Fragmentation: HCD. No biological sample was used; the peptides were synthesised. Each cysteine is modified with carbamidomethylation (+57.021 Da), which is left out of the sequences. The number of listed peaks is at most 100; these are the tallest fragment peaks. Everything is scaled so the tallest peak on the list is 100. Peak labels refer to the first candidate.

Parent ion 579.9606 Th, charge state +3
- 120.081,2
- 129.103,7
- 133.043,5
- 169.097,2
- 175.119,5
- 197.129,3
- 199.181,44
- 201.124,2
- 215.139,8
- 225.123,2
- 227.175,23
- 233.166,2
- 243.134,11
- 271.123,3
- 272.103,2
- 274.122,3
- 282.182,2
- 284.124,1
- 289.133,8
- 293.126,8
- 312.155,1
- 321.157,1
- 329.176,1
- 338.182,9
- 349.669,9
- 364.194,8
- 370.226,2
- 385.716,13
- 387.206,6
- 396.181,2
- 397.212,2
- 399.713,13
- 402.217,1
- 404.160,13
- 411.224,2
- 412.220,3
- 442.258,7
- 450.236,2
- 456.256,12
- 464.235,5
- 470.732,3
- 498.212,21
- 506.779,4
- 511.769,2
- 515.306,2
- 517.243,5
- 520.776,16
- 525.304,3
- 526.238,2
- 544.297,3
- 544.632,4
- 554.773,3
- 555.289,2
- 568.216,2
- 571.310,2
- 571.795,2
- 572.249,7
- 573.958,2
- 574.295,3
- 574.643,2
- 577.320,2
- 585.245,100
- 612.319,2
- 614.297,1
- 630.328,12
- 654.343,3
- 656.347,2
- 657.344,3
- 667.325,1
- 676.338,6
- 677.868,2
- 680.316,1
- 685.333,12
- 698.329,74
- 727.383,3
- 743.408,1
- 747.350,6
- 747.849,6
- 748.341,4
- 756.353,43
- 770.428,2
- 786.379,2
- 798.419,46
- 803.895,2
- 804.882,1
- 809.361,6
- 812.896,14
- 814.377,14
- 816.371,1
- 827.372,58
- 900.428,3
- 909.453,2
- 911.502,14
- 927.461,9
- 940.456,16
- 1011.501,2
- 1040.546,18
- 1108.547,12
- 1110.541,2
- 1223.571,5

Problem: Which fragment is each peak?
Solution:
| m/z | ion |
|---|---|
| 175.12 | y(1) |
| 338.18 | y(2) |
| 498.21 | y(3) |
| 585.25 | y(4) |
| 293.13 | y(4)++ |
| 698.33 | y(5) |
| 349.67 | y(5)++ |
| 827.37 | y(6) |
| 940.46 | y(7) |
| 470.73 | y(7)++ |
| 1011.50 | y(8) |
| 1108.55 | y(9) |
| 554.77 | y(9)++ |
| 1223.57 | y(10) |
| 676.34 | y(11)++ |
| 756.35 | y(12)++ |
| 812.90 | y(13)++ |
| 227.18 | b(2) |
| 387.21 | b(3) |
| 515.31 | b(4) |
| 630.33 | b(5) |
| 727.38 | b(6) |
| 364.19 | b(6)++ |
| 798.42 | b(7) |
| 399.71 | b(7)++ |
| 911.50 | b(8) |
| 456.26 | b(8)++ |
| 1040.55 | b(9) |
| 520.78 | b(9)++ |
| 577.32 | b(10)++ |
| 321.16 | y(2)-NH3 |
| 568.22 | y(4)-NH3 |
| 284.12 | y(4)-H2O++ |
| 680.32 | y(5)-H2O |
| 809.36 | y(6)-H2O |
| 747.35 | y(12)-H2O++ |
| 803.90 | y(13)-H2O++ |
| 612.32 | b(5)-H2O |
| 511.77 | b(9)-H2O++ |
| 199.18 | a(2) |
| 770.43 | a(7) |
| 573.96 | p-H2O+++ |
| 169.10 | internal PA |
| 201.12 | internal LS |
| 215.14 | internal LE-CO |
| 225.12 | internal LE-H2O |
| 243.13 | internal LE |
| 274.12 | internal LC |
| 282.18 | internal PAL |
| 289.13 | internal CK |
| 402.22 | internal LCK |
| 404.16 | internal CKD |
| 411.22 | internal PALE |
| 412.22 | internal KDPA |
| 517.24 | internal LCKD |
| 133.04 | Imm-C(cam) |
| 574.30 | p-H2O+++ isotope |
| 747.85 | y(12)-H2O++ isotope |

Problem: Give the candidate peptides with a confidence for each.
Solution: ILCKDPALELSCYR
Posterior probability: 99%

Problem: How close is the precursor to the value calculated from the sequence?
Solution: Calculated m/z: 579.9603; error: +0.6 ppm.

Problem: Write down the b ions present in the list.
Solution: b2, b3, b4, b5, b6, b7, b8, b9 and b10.